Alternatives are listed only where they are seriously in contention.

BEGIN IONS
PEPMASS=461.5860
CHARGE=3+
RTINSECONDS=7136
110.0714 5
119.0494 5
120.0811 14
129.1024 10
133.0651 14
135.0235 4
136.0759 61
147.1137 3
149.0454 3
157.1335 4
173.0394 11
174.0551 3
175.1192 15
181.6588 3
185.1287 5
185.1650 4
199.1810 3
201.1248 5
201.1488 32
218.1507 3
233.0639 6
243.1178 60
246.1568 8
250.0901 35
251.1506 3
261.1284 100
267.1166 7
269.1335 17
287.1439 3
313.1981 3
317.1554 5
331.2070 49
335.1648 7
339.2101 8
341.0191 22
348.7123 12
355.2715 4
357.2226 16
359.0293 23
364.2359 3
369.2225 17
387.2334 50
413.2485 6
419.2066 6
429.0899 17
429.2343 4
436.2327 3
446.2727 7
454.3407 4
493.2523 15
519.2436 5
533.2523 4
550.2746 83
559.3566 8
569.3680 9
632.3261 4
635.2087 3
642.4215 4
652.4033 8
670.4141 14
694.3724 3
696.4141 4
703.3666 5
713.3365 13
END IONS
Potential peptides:
* KIIVDTYGGW[Trp->Kynurenin]AR (0.90)
Modifications: oxidation to kynurenine on W10 | Elemental formula: C63H99N17O18 | Calculated monoisotopic mass: 1381.7354 Da | Precursor error: +0.6 ppm | Intensity explained: 28% | Backbone bonds with an ion: 9 of 11 | From protein: S-adenosylmethionine synthase (metK, P9WGV1) | Protein's organism: Mycobacterium tuberculosis | Residues the ladder does not order: K1-I3
Marked peaks: [(136.0759, "Imm-Y"), (175.1192, "y1"), (246.1568, "y2"), (355.2715, "b3"), (419.2066, "y3-NH3"), (429.2343, "internal-IVDT"), (436.2327, "y3"), (454.3407, "b4"), (493.2523, "y4"), (533.2523, "y5-NH3"), (550.2746, "y5"), (569.3680, "b5"), (642.4215, "a6"), (652.4033, "b6-H2O"), (670.4141, "b6"), (713.3365, "y6")]

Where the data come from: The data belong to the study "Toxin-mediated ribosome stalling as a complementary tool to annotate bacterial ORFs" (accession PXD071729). The sample under study is from Mycobacterium tuberculosis H37Rv. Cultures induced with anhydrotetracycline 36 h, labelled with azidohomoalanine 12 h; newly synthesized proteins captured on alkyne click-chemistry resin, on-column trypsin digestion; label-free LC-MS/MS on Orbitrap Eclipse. Enzyme used for proteolysis: trypsin. Instrument of acquisition: Orbitrap Eclipse.